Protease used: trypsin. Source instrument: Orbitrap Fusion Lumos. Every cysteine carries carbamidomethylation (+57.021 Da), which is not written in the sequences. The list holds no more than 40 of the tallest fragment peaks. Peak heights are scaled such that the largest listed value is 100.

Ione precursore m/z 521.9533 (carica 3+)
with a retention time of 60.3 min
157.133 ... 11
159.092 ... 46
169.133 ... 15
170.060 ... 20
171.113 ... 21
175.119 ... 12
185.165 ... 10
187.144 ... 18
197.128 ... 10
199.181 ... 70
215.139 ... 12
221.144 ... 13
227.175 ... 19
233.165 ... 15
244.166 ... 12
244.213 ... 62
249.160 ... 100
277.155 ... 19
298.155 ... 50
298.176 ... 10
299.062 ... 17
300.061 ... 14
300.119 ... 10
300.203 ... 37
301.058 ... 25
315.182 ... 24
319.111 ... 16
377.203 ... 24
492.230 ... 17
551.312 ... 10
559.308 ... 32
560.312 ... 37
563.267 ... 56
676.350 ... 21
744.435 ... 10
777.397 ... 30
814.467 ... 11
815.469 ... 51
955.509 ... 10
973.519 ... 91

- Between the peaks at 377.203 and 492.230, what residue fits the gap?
  Gap of 115.027 observed, consistent with residue mass 115.027 for aspartate (D).

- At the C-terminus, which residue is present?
  K = lysine.

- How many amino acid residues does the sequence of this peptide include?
  13 amino acid residues.

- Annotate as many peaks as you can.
  249.160 a2, 973.519 y9, 563.267 y5, 159.092 W immonium, 777.397 y7, 377.203 y3, 676.350 y6, 277.155 b2, 492.230 y4, 551.312 y10++, 955.509 y9-H2O, 298.176 internal PVT

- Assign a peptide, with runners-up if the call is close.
  1. YLWKPVTIADTEK	99%

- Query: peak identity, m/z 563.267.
  For m/z 563.267, the assignment is y5: the last 5 residues (ADTEK), charge 1+.

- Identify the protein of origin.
  tryptophan--tRNA ligase (EHI_020240, C4M7U9), residues 122 to 134 (not unique: other genes encoding it, 1).